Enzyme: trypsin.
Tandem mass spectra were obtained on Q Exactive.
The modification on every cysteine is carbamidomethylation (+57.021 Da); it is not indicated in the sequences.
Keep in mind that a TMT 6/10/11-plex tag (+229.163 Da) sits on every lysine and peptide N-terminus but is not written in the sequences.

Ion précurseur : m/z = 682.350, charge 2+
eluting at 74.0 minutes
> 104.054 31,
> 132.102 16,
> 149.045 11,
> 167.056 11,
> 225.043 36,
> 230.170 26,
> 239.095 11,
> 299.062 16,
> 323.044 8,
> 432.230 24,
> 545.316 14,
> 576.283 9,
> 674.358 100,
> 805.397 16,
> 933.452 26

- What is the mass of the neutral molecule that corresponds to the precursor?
  Multiplying (m/z − 1.00728) by 2 gives a neutral mass of 1362.685 Da.

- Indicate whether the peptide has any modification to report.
  No modification to report.

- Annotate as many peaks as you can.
  132.10 y1; 432.23 b2; 545.32 b3; 674.36 b4; 805.40 b5; 933.45 b6; 104.05 immonium M; 230.17 tag ion

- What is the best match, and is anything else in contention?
  SDLEMQIEGL
Chance of being right: 0.99
Other candidates: none in contention